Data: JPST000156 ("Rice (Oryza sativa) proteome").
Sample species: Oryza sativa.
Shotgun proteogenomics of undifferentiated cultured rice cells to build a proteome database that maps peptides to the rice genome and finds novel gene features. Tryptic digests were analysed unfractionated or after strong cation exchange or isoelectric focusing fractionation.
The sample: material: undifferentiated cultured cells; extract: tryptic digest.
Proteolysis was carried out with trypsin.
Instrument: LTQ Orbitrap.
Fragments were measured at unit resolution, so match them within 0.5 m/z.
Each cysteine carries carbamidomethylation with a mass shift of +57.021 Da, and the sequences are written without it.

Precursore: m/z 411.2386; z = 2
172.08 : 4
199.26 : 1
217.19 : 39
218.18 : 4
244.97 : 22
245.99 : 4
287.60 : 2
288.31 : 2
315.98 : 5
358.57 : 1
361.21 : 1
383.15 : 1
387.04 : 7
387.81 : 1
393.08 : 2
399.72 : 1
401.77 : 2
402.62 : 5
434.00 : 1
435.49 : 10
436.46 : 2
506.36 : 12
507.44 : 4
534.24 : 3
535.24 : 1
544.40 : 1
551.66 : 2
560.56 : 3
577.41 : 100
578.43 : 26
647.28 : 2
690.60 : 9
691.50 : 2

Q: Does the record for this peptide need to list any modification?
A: Modifications to report: none.

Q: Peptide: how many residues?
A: A total of 7 residues.

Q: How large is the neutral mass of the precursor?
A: 820.463 Da, obtained as 2 × (m/z − 1.00728).

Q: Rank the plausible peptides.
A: MLAAFLR
P(correct): 99%

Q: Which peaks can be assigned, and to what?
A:
217.19 a2
244.97 b2
315.98 b3
387.04 b4
435.49 y3
436.46 y3 M+1
506.36 y4
507.44 y4 M+1
534.24 b5
535.24 b5 M+1
577.41 y5
578.43 y5 M+1
690.60 y6
691.50 y6 M+1

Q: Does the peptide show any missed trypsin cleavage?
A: No missed cleavages.

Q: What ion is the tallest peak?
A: m/z 577.41 is assigned as y5, that is, the last 5 residues (AAFLR), charge 1+.

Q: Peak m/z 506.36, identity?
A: The signal at m/z 506.36 is annotated y4: the last 4 residues (AFLR), charge 1+.